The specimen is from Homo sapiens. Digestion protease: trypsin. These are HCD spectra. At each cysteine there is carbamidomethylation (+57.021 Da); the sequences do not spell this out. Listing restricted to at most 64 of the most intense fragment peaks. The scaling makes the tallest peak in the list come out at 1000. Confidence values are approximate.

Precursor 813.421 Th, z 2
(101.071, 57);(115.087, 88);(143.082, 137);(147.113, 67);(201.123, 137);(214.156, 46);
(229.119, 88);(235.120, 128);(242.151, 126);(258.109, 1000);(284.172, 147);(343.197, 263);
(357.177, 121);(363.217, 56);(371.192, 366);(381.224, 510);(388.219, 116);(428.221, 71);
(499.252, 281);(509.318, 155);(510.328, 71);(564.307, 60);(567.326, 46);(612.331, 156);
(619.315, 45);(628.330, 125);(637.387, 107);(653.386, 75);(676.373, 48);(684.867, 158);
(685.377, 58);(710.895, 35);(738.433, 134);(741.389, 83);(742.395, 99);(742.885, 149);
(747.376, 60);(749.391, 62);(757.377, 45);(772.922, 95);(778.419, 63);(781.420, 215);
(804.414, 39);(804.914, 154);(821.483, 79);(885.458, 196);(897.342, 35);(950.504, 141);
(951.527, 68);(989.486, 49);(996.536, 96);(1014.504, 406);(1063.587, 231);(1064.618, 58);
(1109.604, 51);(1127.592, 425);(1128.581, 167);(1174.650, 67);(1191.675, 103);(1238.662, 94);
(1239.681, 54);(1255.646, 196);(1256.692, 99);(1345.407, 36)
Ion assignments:
- imm Q, 101.071
- a2, 115.087
- b2, 143.082
- y1, 147.113
- int DL-28, 201.123
- int LQ-28, 214.156
- int DL, 229.119
- int PH, 235.120
- int LQ, 242.151
- b3, 258.109
- y2, 284.172
- a4, 343.197
- int DLQ, 357.177
- y3-18, 363.217
- b4, 371.192
- y3, 381.224
- b5, 499.252
- y4, 509.318
- y9^2, 564.307
- b6, 612.331
- y10-18^2, 619.315
- y10^2, 628.330
- y5, 637.387
- y11^2, 684.867
- y6, 738.433
- b7, 741.389
- y12^2, 742.395
- precursor-64^2, 781.420
- precursor-18^2, 804.414
- precursor-17^2, 804.914
- y7, 885.458
- y8-64, 950.504
- y8, 1014.504
- y9-64, 1063.587
- y9, 1127.592
- y10, 1255.646
First choice: AADLQLEM(ox)TQKPHK
How sure: 0.99
Elemental formula: C69H116N20O23S
Share of listed intensity explained: 77%
Bonds covered: 12 of 13
Organism: Homo sapiens
Neutral mass: 1624.827 Da